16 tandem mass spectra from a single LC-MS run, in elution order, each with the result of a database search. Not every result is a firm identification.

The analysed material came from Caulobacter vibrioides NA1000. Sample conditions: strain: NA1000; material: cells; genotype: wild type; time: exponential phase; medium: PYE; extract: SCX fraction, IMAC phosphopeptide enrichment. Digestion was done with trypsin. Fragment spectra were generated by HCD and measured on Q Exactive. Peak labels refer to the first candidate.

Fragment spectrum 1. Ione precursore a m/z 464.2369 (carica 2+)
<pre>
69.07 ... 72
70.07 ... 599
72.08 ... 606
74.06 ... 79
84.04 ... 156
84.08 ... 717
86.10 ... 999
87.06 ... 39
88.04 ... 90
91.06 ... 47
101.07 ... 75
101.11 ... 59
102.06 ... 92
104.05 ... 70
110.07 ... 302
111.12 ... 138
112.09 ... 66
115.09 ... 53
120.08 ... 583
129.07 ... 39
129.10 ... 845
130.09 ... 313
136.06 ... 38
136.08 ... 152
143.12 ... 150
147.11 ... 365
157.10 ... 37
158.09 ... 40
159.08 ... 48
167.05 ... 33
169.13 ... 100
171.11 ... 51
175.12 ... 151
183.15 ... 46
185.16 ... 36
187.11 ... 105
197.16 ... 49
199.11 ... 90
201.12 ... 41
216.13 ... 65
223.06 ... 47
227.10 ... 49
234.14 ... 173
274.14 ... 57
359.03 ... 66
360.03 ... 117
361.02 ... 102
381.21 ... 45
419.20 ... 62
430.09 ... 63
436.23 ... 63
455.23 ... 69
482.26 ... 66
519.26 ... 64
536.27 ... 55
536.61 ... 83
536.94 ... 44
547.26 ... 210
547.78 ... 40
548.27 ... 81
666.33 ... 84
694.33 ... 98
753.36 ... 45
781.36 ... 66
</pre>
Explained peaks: y(1) = 147.11, y(2) = 234.14, y(3) = 381.21, b(3) = 419.20, b(4) = 547.26, b(4)^2+ = 274.14, b(5) = 694.33, b(6) = 781.36, y(1)-H2O = 129.10, y(1)-NH3 = 130.09, y(2)-H2O = 216.13, a(4) = 519.26, a(5) = 666.33, a(6) = 753.36, prec-H2O^2+ = 455.23, imm. Q-NH3 = 84.04, imm. K-NH3 = 84.08, imm. Q = 101.07, imm. K = 101.11, imm. R-NH3 = 112.09, imm. F = 120.08
Suggested sequence: (+27.99)-RSFQFSK [low]; or RS(+27.99)FQFSK [very low]
The doubt is over which residue is modified.

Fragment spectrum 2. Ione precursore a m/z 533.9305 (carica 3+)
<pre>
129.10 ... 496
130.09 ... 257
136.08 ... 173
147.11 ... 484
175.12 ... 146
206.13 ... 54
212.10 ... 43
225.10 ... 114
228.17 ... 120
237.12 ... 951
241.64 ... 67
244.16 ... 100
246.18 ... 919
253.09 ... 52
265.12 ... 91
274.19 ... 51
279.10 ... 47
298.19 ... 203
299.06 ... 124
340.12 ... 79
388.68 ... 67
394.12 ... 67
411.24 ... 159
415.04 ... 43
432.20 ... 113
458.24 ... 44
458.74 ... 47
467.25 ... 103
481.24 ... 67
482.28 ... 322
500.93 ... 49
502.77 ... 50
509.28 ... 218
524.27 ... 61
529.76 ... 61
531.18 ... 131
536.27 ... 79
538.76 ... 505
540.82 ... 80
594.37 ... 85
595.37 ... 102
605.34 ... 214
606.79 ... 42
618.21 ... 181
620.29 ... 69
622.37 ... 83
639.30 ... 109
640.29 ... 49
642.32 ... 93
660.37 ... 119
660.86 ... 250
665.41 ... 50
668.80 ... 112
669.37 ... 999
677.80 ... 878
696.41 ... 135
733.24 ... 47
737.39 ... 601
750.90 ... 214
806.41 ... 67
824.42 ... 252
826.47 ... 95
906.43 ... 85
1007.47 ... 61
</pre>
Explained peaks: y(1) = 147.11, y(2) = 246.18, y(4) = 524.27, y(5) = 639.30, y(6)^2+ = 388.68, y(7)^2+ = 432.20, b(2) = 298.19, b(4) = 509.28, b(5) = 622.37, b(6) = 737.39, b(7) = 824.42, b(9)^2+ = 538.76, b(10)^2+ = 620.29, b(11)^2+ = 677.80, y(1)-H2O = 129.10, y(1)-NH3 = 130.09, y(2)-H2O = 228.17, b(5)-NH3 = 605.34, b(7)-H2O = 806.41, b(9)-H2O^2+ = 529.76, b(11)-H2O^2+ = 668.80, a(5) = 594.37, int PN = 212.10, int SH = 225.10, int HD = 253.09, int DY = 279.10, int DSH = 340.12, int DYD = 394.12, int HDYD = 531.18, imm. Y = 136.08
Suggested sequence: (+27.99)-LRPNIDSHDYDVK [fairly high]
Modifications: formylation on the N-terminus; Calculated monoisotopic mass: 1598.7689 Da; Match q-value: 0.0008

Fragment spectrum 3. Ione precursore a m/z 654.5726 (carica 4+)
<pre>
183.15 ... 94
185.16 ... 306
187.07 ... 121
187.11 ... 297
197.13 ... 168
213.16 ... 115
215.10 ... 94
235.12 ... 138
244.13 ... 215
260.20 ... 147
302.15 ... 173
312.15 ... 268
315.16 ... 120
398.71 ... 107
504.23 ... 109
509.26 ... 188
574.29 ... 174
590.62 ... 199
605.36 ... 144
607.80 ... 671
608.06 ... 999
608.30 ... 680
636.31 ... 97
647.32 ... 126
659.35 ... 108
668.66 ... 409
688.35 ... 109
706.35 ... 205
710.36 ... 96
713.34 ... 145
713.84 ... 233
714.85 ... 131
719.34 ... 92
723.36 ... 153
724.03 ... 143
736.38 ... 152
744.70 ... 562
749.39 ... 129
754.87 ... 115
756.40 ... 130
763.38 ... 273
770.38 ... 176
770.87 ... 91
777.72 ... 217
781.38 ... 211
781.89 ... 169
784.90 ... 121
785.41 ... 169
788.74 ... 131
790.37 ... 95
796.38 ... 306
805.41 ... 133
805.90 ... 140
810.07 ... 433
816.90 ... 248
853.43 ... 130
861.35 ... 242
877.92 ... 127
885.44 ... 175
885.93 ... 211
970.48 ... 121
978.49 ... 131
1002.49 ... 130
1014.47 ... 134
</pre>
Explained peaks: y(7) = 763.38, y(10)^2+ = 574.29, y(12)^2+ = 688.35, y(14)^2+ = 781.38, y(15)^2+ = 816.90, y(16)^2+ = 885.44, y(16)^3+ = 590.62, y(17)^3+ = 636.31, y(18)^2+ = 1002.49, y(18)^3+ = 668.66, y(19)^3+ = 706.35, y(20)^3+ = 744.70, y(21)^3+ = 777.72, y(22)^3+ = 810.07, y(22)^4+ = 607.80, b(2) = 187.07, b(22)^3+ = 790.37, y(14)-CH4SO^2+ = 749.39, y(15)-CH4SO^2+ = 784.90, y(16)-CH4SO^2+ = 853.43, y(18)-CH4SO^2+ = 970.48, int PVD = 312.15, int PVDLPH = 659.35, y(22)^4+ 13C = 608.06, y(22)^4+ 13C2 = 608.30, y(15)-CH4SO^2+ 13C = 785.41, y(16)^2+ 13C = 885.93
Suggested sequence: DAPVDLPHHAGELDVEREM(+15.99)AGLAR at M+1 [high]
Modifications: oxidation on M19; Calculated monoisotopic mass: 2613.2605 Da

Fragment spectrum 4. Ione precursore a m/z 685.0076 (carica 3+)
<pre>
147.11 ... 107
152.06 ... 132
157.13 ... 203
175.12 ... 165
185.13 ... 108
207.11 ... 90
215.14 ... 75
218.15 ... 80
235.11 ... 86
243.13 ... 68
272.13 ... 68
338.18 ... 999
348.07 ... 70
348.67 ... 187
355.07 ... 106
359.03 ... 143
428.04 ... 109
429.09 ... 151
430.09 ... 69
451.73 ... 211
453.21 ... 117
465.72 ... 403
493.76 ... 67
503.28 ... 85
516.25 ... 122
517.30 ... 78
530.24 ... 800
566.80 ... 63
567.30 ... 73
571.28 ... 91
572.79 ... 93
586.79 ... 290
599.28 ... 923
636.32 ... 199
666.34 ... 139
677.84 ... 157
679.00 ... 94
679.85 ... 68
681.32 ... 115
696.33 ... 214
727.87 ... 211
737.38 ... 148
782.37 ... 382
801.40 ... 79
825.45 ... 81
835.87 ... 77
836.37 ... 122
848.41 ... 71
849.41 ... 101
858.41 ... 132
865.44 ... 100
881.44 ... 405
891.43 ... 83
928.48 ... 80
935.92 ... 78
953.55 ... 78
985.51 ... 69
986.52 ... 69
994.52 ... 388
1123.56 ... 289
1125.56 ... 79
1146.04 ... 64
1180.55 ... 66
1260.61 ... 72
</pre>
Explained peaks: y(1) = 175.12, y(2) = 338.18, y(3) = 453.21, y(5) = 681.32, y(6) = 782.37, y(7) = 881.44, y(8) = 994.52, y(9) = 1123.56, y(10) = 1260.61, y(12)^2+ = 727.87, y(15)^2+ = 891.43, b(2) = 272.13, b(5) = 599.28, b(6) = 696.33, b(6)^2+ = 348.67, b(8)^2+ = 465.72, b(9)^2+ = 530.24, b(10)^2+ = 586.79, b(11)^2+ = 636.32, b(15)^2+ = 858.41, b(12)-H2O^2+ = 677.84, b(15)-H2O^2+ = 849.41, a(5) = 571.28, prec-H2O^3+ = 679.00, int TL = 215.14, int EI = 243.13
Suggested sequence: (+27.99)-SRTPEPPHEIVTLDDYR [medium]

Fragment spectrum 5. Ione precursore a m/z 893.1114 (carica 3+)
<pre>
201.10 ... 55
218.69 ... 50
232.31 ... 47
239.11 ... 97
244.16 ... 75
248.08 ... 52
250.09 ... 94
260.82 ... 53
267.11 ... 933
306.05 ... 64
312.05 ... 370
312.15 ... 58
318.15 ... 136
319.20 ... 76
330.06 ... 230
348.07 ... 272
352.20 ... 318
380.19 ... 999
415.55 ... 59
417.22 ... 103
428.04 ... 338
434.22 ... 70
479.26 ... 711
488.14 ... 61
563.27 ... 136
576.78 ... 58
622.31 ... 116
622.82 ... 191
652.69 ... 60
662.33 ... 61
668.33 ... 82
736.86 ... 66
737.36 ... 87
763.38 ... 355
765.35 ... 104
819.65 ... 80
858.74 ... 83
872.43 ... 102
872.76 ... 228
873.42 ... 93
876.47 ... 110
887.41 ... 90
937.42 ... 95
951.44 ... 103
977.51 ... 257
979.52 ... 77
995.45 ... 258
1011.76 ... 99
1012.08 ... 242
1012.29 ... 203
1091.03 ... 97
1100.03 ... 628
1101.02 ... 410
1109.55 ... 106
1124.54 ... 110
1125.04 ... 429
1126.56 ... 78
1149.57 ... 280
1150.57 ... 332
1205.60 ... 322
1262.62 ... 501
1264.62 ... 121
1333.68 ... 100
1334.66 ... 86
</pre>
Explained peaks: y(3) = 319.20, y(4) = 434.22, y(5) = 563.27, y(6) = 662.33, y(7) = 763.38, y(8) = 876.47, y(9) = 977.51, y(11) = 1205.60, y(12) = 1262.62, y(13) = 1333.68, y(18)^2+ = 951.44, y(21)^2+ = 1100.03, y(22)^2+ = 1149.57, b(2) = 267.11, b(3) = 380.19, b(4) = 479.26, b(11)^2+ = 622.31, b(14)^2+ = 736.86, y(12)-H2O^2+ = 622.82, y(21)-H2O^2+ = 1091.03, a(2) = 239.11, a(3) = 352.20, b(14)^2+ 13C = 737.36
Suggested sequence: (+27.99)-THIVPISHSQDTAGPMTLTVEDTAK [low]; or T(+27.99)HIVPISHSQDTAGPMTLTVEDTAK [very low]
The doubt is over which residue is modified.

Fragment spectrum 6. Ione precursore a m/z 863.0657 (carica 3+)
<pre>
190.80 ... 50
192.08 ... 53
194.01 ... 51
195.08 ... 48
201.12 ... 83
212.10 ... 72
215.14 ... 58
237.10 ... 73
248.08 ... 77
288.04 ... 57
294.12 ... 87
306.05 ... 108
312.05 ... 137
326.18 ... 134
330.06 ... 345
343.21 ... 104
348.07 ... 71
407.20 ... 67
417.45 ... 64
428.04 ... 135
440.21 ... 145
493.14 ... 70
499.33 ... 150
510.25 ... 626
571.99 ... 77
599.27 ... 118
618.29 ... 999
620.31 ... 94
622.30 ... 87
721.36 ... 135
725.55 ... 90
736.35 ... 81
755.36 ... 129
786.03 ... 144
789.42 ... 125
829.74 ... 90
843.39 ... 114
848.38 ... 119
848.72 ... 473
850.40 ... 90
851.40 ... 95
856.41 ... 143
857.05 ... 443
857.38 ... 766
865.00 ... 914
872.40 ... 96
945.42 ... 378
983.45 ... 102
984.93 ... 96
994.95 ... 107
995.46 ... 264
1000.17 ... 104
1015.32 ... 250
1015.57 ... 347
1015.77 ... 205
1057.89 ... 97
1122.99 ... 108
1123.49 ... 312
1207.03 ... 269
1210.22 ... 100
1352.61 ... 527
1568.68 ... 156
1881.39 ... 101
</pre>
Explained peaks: y(3) = 343.21, y(5) = 620.31, y(8)^2+ = 510.25, y(10)^2+ = 618.29, y(14)^2+ = 843.39, y(16)^2+ = 945.42, y(17)^2+ = 994.95, b(4) = 599.27, b(6) = 755.36, b(11) = 1352.61, b(13) = 1568.68, b(18)^2+ = 1122.99, b(20)^2+ = 1207.03, y(3)-NH3 = 326.18, prec-H2O^3+ = 857.05, prec-NH3^3+ = 857.38, int NP = 212.10
Suggested sequence: (+27.99)-WNNRVGFAYTDTDRENYNPAR [very low]

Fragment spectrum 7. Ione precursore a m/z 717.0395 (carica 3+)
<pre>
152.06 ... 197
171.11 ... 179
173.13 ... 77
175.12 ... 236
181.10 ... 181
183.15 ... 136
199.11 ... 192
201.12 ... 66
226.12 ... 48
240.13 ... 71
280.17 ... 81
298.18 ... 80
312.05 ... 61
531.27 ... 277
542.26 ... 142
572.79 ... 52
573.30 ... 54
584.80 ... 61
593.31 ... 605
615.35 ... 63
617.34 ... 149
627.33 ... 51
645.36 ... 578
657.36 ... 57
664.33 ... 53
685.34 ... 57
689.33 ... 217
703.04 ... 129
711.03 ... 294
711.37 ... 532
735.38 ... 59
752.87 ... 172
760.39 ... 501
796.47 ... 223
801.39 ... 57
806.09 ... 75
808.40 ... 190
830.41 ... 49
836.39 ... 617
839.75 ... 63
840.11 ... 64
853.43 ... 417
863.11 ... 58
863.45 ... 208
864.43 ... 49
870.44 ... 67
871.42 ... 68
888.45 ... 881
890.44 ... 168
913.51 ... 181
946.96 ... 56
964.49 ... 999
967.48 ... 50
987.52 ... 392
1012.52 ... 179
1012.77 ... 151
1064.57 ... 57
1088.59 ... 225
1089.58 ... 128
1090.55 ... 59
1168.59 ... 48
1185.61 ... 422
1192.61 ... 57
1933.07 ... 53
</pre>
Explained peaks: y(1) = 175.12, y(6) = 645.36, y(7) = 760.39, y(8) = 888.45, y(9) = 987.52, y(11) = 1185.61, y(11)^2+ = 593.31, y(12)^2+ = 657.36, b(4) = 542.26, b(5) = 689.33, b(6) = 836.39, b(7) = 964.49, b(8)^2+ = 531.27, b(12)^2+ = 752.87, y(8)-H2O = 870.44, y(8)-NH3 = 871.42, y(11)-NH3 = 1168.59, y(11)-NH3^2+ = 584.80, y(15)-NH3^2+ = 853.43, b(9)-H2O^2+ = 572.79, a(6) = 808.40, prec-H2O^3+ = 711.03, prec-NH3^3+ = 711.37, int PT-CO = 171.11, int TV-CO = 173.13, int PT-H2O = 181.10, int PT = 199.11, int TV = 201.12, int PTV-H2O = 280.17, int PTV = 298.18
Suggested sequence: (+27.99)-LERDFFKPTVQDGNSVLR [medium]

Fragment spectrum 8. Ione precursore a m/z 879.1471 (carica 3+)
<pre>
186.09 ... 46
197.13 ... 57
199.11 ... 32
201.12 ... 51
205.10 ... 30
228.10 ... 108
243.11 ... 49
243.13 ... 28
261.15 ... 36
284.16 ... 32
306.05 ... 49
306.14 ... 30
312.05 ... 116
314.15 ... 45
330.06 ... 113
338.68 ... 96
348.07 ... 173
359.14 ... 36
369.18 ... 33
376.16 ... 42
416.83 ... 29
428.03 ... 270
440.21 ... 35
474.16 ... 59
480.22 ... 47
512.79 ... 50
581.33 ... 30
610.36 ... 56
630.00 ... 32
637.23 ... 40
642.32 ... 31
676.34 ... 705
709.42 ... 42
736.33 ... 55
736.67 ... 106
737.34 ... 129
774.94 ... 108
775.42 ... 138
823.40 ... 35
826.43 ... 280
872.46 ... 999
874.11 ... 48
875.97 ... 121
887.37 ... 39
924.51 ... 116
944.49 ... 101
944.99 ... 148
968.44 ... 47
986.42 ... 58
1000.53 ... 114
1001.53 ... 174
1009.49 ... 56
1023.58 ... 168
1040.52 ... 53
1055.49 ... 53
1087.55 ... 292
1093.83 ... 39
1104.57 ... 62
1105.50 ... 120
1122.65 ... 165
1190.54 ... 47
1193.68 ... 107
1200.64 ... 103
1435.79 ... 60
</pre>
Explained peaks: y(3) = 480.22, y(5) = 676.34, y(5)^2+ = 338.68, y(7) = 872.46, y(8) = 1000.53, y(9) = 1087.55, y(10) = 1200.64, b(6) = 610.36, b(7) = 709.42, b(9) = 924.51, b(10) = 1023.58, b(11) = 1122.65, b(12) = 1193.68, b(15) = 1435.79, b(16)^2+ = 774.94, y(2)-NH3 = 376.16, int GQ = 186.09, int PV = 197.13, int TV = 201.12, int GGQ = 243.11, int PVS = 284.16, int AGGQ = 314.15, int PGDV = 369.18, int PGDVIV = 581.33
Suggested sequence: KPGDVIVNTVVAGGQLSQPVPVSW(+31.99)R [fairly high]
Modifications: dioxidation on W24; Calculated monoisotopic mass: 2634.4129 Da; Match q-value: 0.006

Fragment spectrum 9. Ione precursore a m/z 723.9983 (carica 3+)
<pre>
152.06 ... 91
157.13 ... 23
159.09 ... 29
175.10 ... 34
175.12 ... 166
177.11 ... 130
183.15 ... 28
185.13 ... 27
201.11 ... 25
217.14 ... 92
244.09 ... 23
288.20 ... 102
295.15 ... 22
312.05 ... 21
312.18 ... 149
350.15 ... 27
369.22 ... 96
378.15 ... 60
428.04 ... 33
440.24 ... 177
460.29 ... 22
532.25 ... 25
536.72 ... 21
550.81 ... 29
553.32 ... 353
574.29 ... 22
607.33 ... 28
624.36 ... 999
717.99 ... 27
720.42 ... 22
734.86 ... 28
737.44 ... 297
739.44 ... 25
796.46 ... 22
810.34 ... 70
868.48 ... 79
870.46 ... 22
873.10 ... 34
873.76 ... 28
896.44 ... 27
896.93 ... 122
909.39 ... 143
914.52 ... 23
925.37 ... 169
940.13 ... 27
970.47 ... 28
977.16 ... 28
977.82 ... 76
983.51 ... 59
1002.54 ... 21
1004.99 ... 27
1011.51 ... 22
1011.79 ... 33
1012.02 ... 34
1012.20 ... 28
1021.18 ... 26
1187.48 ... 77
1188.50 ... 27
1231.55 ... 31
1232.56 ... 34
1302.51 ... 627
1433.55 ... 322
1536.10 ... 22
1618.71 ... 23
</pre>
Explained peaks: y(1) = 175.12, y(2) = 312.18, y(3) = 440.24, y(4) = 553.32, y(5) = 624.36, y(6) = 737.44, y(6)^2+ = 369.22, y(7) = 868.48, y(8) = 983.51, y(14)^2+ = 896.93, y(15)^2+ = 970.47, b(3) = 378.15, b(7) = 909.39, b(9) = 1187.48, b(10) = 1302.51, b(11) = 1433.55, y(2)-NH3 = 295.15, y(5)-NH3 = 607.33, y(6)-NH3 = 720.42, a(3) = 350.15, prec-H2O^3+ = 717.99, int IA-CO = 157.13, int IA = 185.13, int PRYD = 532.25, int PRYDYD = 810.34
Suggested sequence: (+27.99)-MAFPRYDYDDMIALQHR [fairly high]
Modifications: formylation on the N-terminus; Calculated monoisotopic mass: 2168.9772 Da; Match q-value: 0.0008

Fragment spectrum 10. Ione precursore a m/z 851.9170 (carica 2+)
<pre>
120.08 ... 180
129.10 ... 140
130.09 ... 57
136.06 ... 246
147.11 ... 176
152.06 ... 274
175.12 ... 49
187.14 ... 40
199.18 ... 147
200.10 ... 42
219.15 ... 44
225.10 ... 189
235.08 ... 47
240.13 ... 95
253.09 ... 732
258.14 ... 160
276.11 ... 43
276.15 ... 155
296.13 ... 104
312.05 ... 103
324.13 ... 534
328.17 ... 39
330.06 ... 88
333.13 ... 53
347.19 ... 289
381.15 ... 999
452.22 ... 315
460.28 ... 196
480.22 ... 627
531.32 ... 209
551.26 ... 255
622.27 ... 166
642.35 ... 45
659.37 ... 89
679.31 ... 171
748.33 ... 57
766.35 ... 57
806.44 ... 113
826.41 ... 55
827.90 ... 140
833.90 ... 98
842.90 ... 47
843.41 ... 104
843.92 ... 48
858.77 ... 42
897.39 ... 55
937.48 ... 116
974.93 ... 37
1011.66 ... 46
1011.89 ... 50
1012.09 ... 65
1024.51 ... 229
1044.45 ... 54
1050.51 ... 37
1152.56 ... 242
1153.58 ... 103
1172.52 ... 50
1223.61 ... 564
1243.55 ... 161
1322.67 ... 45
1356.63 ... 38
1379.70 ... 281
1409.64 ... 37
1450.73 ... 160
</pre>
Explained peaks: y(1) = 147.11, y(2) = 276.15, y(3) = 347.19, y(4) = 460.28, y(5) = 531.32, y(6) = 659.37, y(7) = 806.44, y(8) = 937.48, y(9) = 1024.51, y(10) = 1152.56, y(11) = 1223.61, y(12) = 1322.67, y(13) = 1379.70, y(14) = 1450.73, b(2) = 253.09, b(3) = 324.13, b(4) = 381.15, b(5) = 480.22, b(6) = 551.26, b(7) = 679.31, b(8) = 766.35, b(9) = 897.39, b(10) = 1044.45, b(11) = 1172.52, b(12) = 1243.55, b(12)^2+ = 622.27, b(13) = 1356.63, y(1)-H2O = 129.10, y(1)-NH3 = 130.09, y(2)-H2O = 258.14, y(6)-NH3 = 642.35, b(2)-H2O = 235.08, b(8)-H2O = 748.33, a(2) = 225.10, a(3) = 296.13, a(5) = 452.22, prec-H2O^2+ = 842.90, prec-NH3^2+ = 843.41, int AQ = 200.10, imm. F = 120.08
Suggested sequence: (+27.99)-SHAGVAQSMFQALAEK [fairly high]
Modifications: formylation on the N-terminus; Calculated monoisotopic mass: 1701.8145 Da; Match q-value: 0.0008

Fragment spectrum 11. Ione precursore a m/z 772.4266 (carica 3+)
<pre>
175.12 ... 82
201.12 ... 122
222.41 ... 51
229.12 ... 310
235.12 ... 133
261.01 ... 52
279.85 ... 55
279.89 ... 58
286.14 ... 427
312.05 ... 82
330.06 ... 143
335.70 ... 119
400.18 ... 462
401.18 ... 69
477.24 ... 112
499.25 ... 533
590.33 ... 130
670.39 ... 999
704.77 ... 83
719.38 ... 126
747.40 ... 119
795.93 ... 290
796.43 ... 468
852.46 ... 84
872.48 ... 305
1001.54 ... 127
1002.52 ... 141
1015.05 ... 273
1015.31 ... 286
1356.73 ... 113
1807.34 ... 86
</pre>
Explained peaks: y(1) = 175.12, y(6) = 670.39, y(6)^2+ = 335.70, y(8) = 872.48, y(9) = 1001.54, y(12) = 1356.73, y(13)^2+ = 747.40, y(14)^2+ = 795.93, y(15)^2+ = 852.46, b(2) = 229.12, b(3) = 286.14, b(4) = 400.18, b(5) = 499.25, a(2) = 201.12, int PH = 235.12, int IPHE = 477.24, int PHELL = 590.33, y(14)^2+ 13C = 796.43
Suggested sequence: (+27.99)-SLGNVIIPHELLETTPGEVIR [fairly high]
Modifications: formylation on the N-terminus; Calculated monoisotopic mass: 2314.2533 Da; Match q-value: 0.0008

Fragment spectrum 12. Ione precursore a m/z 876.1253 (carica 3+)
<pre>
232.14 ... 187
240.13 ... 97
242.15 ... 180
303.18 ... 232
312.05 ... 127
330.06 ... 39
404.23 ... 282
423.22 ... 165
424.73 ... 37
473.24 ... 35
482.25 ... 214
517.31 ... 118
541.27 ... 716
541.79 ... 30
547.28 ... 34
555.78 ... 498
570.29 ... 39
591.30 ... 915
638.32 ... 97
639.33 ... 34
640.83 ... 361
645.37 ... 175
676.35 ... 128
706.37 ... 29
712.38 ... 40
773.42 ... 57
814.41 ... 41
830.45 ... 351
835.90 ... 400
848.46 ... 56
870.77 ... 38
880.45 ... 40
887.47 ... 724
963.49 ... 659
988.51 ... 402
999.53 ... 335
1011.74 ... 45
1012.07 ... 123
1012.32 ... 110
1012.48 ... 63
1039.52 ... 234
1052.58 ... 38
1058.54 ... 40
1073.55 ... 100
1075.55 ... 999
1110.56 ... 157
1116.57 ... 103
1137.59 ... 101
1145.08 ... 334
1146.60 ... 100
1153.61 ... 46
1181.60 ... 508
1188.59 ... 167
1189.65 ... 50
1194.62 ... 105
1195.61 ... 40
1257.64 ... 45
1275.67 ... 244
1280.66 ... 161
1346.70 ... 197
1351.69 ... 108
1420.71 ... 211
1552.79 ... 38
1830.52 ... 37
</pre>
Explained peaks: y(2) = 232.14, y(3) = 303.18, y(4) = 404.23, y(5) = 517.31, y(6) = 645.37, y(7) = 773.42, y(8) = 830.45, y(9) = 887.47, y(10) = 988.51, y(11) = 1075.55, y(13) = 1275.67, y(14) = 1346.70, b(5) = 541.27, b(6) = 638.32, b(8) = 848.46, b(8)^2+ = 424.73, b(9) = 963.49, b(9)^2+ = 482.25, b(10) = 1110.56, b(10)^2+ = 555.78, b(11) = 1181.60, b(11)^2+ = 591.30, b(12) = 1280.66, b(12)^2+ = 640.83, b(13) = 1351.69, b(13)^2+ = 676.35, y(13)-H2O = 1257.64, b(9)-H2O^2+ = 473.24, b(14)-H2O = 1420.71, int QL = 242.15, int PPLD = 423.22, int PPLDF = 570.29
Suggested sequence: (+27.99)-LRGGEPPLDFAVASLSTGGQQLTAGR [medium]

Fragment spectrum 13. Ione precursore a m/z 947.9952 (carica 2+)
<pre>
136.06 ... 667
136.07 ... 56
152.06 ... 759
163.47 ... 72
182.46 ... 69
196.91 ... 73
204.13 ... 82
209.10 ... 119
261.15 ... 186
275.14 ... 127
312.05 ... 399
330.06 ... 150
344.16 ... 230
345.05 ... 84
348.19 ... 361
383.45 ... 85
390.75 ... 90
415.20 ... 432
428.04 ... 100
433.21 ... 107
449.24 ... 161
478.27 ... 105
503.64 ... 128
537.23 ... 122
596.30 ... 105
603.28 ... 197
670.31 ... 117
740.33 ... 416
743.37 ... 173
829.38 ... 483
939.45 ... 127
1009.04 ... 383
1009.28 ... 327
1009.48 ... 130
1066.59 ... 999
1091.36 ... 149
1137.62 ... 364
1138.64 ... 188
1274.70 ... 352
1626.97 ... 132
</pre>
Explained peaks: y(2) = 204.13, y(3) = 261.15, y(4) = 348.19, y(5) = 449.24, y(6) = 596.30, y(7) = 743.37, y(10) = 1066.59, y(11) = 1137.62, y(12) = 1274.70, b(2) = 275.14, b(4) = 433.21, b(8) = 829.38, b(3)-H2O = 344.16, b(4)-H2O = 415.20, b(6)-H2O = 603.28, b(7)-H2O = 740.33, int HA = 209.10
Suggested sequence: (+27.99)-VFSASTHAPLLFFTSGGK [fairly high]
Modifications: formylation on the N-terminus; Calculated monoisotopic mass: 1893.9625 Da; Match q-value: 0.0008

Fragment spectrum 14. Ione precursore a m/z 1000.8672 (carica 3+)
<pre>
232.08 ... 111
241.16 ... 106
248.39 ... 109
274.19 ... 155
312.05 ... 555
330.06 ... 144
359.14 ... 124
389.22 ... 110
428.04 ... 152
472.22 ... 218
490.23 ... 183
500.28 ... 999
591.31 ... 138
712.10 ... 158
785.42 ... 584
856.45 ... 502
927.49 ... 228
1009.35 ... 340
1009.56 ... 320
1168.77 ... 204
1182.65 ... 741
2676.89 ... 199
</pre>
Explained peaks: y(4) = 500.28, y(7) = 785.42, y(8) = 856.45, y(9) = 927.49, y(12) = 1182.65, b(5) = 490.23, b(4)-H2O = 359.14, b(5)-H2O = 472.22
Suggested sequence: SMTGLFPPGSTFKPTVGLAALAAGIDPDIR [low]; or SMTGLFPPGSTFKPTVGLAALAAGIDPEVR [very low]
Different peptides fit this precursor.

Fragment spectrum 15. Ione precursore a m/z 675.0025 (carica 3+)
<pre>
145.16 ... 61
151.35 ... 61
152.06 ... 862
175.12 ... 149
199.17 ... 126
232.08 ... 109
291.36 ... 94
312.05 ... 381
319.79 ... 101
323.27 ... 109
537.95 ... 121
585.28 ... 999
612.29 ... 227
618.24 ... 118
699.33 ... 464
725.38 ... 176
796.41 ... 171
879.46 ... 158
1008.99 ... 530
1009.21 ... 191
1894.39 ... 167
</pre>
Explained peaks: y(5) = 585.28, y(6) = 699.33, b(4) = 612.29, b(5) = 725.38, b(6) = 796.41, b(7)-H2O = 879.46
Suggested sequence: (+27.99)-FLHWLATEGQINPPDEK [very low]

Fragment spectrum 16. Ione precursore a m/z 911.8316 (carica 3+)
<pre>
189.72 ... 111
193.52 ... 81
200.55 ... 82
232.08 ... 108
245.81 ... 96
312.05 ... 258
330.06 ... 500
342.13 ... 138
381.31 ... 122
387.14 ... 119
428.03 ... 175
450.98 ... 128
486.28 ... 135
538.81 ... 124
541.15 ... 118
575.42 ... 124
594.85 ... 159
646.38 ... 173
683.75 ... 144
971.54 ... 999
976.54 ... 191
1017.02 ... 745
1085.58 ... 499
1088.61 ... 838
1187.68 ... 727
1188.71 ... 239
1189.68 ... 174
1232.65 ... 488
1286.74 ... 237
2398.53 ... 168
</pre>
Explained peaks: y(6) = 646.38, y(9) = 971.54, y(9)^2+ = 486.28, y(10) = 1085.58, y(11) = 1232.65, b(3) = 342.13, b(10) = 1088.61, b(11) = 1187.68, b(12) = 1286.74
Suggested sequence: (+27.99)-TDPVPPRIAIVVSQFNPEVTDGLLK [very low]